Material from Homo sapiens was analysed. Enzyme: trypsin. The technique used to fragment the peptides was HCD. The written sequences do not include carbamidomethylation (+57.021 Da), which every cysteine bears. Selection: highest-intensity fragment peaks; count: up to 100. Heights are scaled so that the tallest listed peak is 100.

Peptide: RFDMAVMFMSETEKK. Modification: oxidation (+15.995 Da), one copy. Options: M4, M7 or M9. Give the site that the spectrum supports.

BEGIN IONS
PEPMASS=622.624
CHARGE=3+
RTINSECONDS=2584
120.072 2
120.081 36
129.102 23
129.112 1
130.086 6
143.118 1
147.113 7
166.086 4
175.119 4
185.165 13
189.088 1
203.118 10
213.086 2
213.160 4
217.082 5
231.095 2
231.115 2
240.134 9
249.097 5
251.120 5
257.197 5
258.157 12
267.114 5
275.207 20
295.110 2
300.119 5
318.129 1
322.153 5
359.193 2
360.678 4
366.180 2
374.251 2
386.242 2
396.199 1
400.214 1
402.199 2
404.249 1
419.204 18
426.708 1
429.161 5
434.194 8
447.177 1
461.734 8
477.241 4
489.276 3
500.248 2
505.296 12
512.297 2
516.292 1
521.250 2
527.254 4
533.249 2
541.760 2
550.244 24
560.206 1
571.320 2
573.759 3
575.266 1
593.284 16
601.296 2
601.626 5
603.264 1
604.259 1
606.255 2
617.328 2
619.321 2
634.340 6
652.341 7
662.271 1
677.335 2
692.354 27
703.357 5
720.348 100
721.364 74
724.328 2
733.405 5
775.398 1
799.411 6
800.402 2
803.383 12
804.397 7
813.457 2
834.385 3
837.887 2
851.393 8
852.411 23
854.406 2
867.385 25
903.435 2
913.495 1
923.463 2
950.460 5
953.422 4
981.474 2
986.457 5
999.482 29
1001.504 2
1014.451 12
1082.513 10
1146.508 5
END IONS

Fits M7, not M9: y7+ at 852.411, b7+ at 867.385 and y8+ at 999.482. When tested against b4+ at 550.244, b6+ at 720.348 and y9+ at 1146.508, the placement at M7 holds and the placement at M4 does not. The modified site is M7, giving RFDMAVM(ox)FMSETEKK.

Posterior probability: 0.99
Interpreted peaks: 120.081 imm(F), 129.102 y1-H2O+, 129.112 a1+, 130.086 y1-NH3+, 147.113 y1+, 189.088 internal-SE-CO, 213.086 internal-ET-H2O, 217.082 internal-SE, 231.095 internal-ET, 257.197 y2-H2O+, 267.114 b4-NH3++, 275.207 y2+, 295.110 internal-M(ox)F, 300.119 internal-SET-H2O, 318.129 internal-SET, 359.193 internal-TEK, 360.678 b6++, 386.242 y3-H2O+, 404.249 y3+, 419.204 b3+, 426.708 y7++, 434.194 b7++, 500.248 y8++, 505.296 y4+, 541.760 y9-CH4SO++, 550.244 b4+, 573.759 y9++, 603.264 b5-H2O+, 604.259 b5-NH3+, 634.340 y5+, 692.354 a6+, 703.357 y6-H2O+, 720.348 b6+, 721.364 y6+, 724.328 y12++, 803.383 b7-CH4SO+, 852.411 y7+, 867.385 b7+, 950.460 b8-CH4SO+, 981.474 y8-H2O+, 986.457 a8+, 999.482 y8+, 1014.451 b8+, 1082.513 y9-CH4SO+, 1146.508 y9+